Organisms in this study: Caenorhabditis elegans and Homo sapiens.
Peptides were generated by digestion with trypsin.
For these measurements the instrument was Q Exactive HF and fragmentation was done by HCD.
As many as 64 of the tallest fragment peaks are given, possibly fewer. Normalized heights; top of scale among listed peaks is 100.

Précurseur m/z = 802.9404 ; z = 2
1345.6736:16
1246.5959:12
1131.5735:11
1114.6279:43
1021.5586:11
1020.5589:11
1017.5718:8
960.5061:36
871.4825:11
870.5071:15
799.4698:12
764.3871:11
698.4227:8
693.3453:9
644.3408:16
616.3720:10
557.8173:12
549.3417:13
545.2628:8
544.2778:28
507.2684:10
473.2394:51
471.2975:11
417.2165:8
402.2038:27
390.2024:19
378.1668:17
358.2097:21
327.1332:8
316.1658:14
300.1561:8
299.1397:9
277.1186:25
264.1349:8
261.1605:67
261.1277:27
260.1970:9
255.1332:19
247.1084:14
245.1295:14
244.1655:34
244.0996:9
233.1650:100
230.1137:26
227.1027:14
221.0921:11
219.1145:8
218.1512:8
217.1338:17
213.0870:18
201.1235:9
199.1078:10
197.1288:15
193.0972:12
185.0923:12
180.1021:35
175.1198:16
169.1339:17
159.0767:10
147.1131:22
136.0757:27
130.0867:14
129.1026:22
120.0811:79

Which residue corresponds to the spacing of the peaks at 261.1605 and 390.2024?
The peaks are 129.0419 apart, matching glutamate (E) with residue mass 129.0426.

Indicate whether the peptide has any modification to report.
No.

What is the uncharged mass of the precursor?
Take the m/z, subtract 1.00728, multiply what remains by 2, and you get 1603.866 Da.

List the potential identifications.
1) IFETPFATQVLNPK (confidence 0.99)

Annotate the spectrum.
120.08: imm F, 129.10: y(1)-H2O, 130.09: y(1)-NH3, 147.11: y(1), 199.11: internal-TP, 217.13: internal-PF-CO, 219.11: internal-FA, 230.11: internal-TQ, 233.17: a(2), 244.17: y(2), 245.13: internal-PF, 261.16: b(2), 277.12: internal-FE, 316.17: internal-PFA, 358.21: y(3), 378.17: internal-FET, 390.20: b(3), 417.22: internal-TPFA, 471.30: y(4), 473.24: b(4)-H2O, 557.82: y(10)++, 644.34: internal-PFATQV, 698.42: y(6), 799.47: y(7), 870.51: y(8), 1017.57: y(9), 1114.63: y(10)

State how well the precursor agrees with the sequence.
We calculate m/z 802.9378, so the error is +3.3 ppm.